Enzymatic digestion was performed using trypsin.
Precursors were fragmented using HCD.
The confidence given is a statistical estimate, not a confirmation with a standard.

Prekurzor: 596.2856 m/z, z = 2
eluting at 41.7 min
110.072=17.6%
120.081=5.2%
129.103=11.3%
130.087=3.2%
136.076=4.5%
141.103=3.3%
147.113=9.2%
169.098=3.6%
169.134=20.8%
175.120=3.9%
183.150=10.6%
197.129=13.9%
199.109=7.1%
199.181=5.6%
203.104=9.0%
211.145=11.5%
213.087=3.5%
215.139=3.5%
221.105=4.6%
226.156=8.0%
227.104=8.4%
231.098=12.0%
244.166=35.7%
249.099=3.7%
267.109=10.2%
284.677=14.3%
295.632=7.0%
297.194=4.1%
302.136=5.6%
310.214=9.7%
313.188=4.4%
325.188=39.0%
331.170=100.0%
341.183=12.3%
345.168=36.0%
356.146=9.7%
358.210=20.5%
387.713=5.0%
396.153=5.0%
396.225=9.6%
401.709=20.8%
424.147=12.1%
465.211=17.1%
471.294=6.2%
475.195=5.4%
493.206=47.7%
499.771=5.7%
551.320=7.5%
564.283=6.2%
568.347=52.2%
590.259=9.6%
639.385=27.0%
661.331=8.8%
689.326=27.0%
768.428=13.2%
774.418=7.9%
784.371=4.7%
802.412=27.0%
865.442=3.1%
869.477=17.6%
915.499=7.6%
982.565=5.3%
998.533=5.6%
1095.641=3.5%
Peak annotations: immonium F 120.081 | y1 175.120 | y7 865.442
Putative IDs:
1) NPDFSLDVER, 55%
Neutral mass: 1190.557 Da